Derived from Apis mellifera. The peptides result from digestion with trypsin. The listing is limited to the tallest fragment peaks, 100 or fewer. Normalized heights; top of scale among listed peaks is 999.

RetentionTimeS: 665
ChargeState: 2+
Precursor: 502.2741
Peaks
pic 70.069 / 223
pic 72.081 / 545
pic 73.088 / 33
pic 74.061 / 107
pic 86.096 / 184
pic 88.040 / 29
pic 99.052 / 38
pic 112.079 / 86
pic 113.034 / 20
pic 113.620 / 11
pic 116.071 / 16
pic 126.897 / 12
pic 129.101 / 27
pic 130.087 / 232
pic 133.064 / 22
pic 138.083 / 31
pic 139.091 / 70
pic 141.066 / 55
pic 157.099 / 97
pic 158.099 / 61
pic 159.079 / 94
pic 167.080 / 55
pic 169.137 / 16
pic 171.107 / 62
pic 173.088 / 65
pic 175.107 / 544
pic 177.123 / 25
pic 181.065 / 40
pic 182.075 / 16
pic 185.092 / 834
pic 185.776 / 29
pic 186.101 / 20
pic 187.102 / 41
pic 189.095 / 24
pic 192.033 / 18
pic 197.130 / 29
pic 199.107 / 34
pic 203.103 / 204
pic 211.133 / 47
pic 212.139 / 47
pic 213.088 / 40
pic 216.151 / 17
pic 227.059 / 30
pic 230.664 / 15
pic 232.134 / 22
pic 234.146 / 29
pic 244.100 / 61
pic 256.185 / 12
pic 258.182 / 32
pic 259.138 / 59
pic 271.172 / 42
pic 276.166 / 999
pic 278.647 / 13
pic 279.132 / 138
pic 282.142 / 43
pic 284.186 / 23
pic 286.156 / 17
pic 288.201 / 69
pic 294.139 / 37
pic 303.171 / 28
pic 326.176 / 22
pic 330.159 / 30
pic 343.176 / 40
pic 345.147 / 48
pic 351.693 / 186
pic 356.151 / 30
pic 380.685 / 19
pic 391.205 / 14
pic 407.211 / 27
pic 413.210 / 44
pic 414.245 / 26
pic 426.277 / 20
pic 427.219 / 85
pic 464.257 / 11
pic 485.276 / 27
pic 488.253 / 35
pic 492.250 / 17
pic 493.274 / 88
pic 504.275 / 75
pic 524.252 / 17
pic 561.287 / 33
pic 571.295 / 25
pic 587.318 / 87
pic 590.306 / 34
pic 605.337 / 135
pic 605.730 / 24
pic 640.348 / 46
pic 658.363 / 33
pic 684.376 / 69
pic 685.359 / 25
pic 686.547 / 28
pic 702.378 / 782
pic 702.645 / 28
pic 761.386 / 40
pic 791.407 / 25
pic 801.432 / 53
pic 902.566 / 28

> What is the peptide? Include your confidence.
  TTVPTLDTR, 99%

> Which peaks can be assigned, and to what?
imm(V) 72.081 | a1 74.061 | imm(L/I) 86.096 | imm(D) 88.040 | internal VP-CO 169.137 | a2 175.107 | b2-H2O 185.092 | internal VP 197.130 | internal PT 199.107 | b2 203.103 | y2-NH3 259.138 | y2 276.166 | y5++ 303.171 | y6-NH3++ 343.176 | y6++ 351.693 | y3 391.205 | internal PTLD 427.219 | prec-H2O++ 493.274 | y4 504.275 | y5-H2O 587.318 | y5 605.337 | y6-H2O 684.376 | y6-NH3 685.359 | y6 702.378 | y7 801.432